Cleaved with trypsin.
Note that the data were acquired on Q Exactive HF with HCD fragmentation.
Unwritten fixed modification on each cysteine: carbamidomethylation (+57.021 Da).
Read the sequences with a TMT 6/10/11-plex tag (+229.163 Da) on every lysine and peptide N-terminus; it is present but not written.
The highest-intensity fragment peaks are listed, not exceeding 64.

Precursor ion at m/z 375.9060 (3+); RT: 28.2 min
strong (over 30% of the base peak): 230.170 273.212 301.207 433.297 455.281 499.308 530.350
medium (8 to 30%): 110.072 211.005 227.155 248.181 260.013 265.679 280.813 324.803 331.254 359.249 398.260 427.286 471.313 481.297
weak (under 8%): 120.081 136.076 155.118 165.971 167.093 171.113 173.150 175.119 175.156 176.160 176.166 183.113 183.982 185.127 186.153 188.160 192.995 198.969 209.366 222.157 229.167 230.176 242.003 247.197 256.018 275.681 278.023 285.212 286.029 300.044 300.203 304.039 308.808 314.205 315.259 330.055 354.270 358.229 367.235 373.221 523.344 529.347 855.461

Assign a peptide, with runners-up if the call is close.
#1 APTPPGK - 90%

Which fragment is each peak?
433.297 = y2, 530.350 = y3, 265.679 = y3++, 314.205 = y4++, 301.207 = b1, 398.260 = b2, 499.308 = b3, 359.249 = y1-NH3, 481.297 = b3-H2O, 273.212 = a1, 471.313 = a3, 230.170 = tag ion

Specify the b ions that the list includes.
b1, b2 and b3.

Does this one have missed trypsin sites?
The peptide contains none.